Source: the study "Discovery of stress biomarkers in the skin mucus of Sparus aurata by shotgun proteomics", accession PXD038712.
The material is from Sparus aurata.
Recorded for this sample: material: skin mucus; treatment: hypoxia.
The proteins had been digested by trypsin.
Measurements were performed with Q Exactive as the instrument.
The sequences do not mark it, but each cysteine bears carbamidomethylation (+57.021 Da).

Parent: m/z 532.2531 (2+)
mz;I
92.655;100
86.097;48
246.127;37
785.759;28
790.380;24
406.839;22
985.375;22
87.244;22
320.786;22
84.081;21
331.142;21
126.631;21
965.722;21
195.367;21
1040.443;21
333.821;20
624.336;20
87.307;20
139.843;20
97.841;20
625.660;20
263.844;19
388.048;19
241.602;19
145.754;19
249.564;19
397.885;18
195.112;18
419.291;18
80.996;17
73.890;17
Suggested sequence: CLGVGESWR
Est. probability: 90%
Mods: only the fixed ones
Formula: C45H70N14O14S
Precursor mass error: -0.0 ppm
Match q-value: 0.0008
Protein match: Ubiquitin carboxyl-terminal hydrolase (UCHL1, A0A671YXK2)
Residues whose order the peaks leave open: C1-L2, V4-R9
Explained peaks: 790.38 (y7) | 331.14 (b3) | 246.13 (a2) | 86.10 (imm(L/I))